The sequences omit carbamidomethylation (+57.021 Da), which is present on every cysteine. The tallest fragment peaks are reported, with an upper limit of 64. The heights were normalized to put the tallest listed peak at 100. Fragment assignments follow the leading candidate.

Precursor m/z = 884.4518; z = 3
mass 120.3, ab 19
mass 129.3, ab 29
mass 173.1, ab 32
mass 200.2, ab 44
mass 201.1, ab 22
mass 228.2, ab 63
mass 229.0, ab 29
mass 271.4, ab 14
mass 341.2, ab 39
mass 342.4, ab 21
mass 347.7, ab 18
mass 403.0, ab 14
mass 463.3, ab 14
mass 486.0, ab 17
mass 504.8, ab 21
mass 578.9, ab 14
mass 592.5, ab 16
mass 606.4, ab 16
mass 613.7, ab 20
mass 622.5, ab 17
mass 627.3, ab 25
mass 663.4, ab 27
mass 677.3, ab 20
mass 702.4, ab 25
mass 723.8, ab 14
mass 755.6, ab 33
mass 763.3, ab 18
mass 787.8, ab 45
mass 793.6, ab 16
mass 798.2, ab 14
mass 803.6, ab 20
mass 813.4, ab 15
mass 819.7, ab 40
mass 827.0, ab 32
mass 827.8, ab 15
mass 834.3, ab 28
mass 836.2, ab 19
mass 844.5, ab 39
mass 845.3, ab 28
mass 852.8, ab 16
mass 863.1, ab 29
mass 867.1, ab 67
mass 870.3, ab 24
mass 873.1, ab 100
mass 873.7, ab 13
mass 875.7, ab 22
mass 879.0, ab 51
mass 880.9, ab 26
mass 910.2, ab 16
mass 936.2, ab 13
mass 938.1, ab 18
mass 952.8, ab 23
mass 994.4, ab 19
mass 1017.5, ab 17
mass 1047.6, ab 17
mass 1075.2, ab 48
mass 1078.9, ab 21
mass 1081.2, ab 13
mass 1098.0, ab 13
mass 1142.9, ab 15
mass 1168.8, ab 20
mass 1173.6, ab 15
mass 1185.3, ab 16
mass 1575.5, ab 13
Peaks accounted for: {"b16^2": 867.1, "b2": 228.2, "a2": 200.2, "b3": 341.2, "y7": 663.4, "y17^2": 880.9, "b6-H2O": 702.4, "y18^2": 938.1, "y10": 1047.6, "y20^2": 1017.5, "y6": 606.4, "b23-H2O^2": 1173.6}
Ranked matches:
#1 [Carbamyl]-LALYDTGDRLVTGVSQQQGGSSSLR (prob. 40%)
Observed mass: 2650.334 Da

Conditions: Sample species: Methylorubrum extorquens PA1. Sample conditions: strain: PA1; material: bacterial cells; setting: in planta (Arabidopsis thaliana phyllosphere). The digesting enzyme was trypsin. Fragmentation: HCD; instrument: Orbitrap Fusion. Expect fragment mass errors of up to 0.5 m/z.